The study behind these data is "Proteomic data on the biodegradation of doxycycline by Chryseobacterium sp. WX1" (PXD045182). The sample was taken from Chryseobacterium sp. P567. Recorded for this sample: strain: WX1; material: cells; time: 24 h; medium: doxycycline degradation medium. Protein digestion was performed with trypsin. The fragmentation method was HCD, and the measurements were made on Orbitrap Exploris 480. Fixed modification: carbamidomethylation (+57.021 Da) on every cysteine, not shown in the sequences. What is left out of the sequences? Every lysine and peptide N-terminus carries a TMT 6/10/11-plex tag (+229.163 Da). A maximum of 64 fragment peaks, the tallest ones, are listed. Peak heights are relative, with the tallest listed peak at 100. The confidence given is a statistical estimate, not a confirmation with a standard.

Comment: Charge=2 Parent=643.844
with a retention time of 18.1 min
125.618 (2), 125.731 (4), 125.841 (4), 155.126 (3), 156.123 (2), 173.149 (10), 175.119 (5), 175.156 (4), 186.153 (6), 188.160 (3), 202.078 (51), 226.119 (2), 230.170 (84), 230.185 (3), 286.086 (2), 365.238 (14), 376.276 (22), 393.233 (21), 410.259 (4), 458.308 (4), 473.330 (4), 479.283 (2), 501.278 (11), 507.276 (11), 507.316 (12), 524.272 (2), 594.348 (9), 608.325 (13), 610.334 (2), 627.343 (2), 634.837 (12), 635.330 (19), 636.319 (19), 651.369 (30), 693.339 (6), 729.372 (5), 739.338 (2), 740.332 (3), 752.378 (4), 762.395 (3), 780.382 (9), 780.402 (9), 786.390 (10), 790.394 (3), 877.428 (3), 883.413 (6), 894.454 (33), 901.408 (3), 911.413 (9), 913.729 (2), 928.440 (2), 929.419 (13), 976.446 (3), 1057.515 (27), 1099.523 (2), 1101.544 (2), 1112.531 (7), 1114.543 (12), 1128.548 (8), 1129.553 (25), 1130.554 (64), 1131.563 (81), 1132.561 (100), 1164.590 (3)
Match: YNEGSMK
How sure: 99%
Lower-ranked matches: n/a
Molecular formula: C50[13C]8H93N11[15N]2O17S
Theoretical neutral mass: 1285.6742 Da
Share of listed intensity explained: 38%
Backbone bonds with an ion: 6 of 6
Observed mass: 1285.673 Da
Ions assigned:
| m/z | ion |
|---|---|
| 230.170 | cleaved tag |
| 894.454 | y6 |
| 651.369 | y4 |
| 376.276 | y1 |
| 393.233 | b1 |
| 635.330 | parent-NH3²⁺ |
| 636.319 | b3 |
| 365.238 | a1 |
| 608.325 | a3 |
| 634.837 | parent-H2O²⁺ |
| 507.316 | y2 |
| 507.276 | b2 |
| 911.413 | b6 |
| 594.348 | y3 |
| 883.413 | a6 |
| 693.339 | b4 |
| 762.395 | y5-H2O |
| 877.428 | y6-NH3 |
| 479.283 | a2 |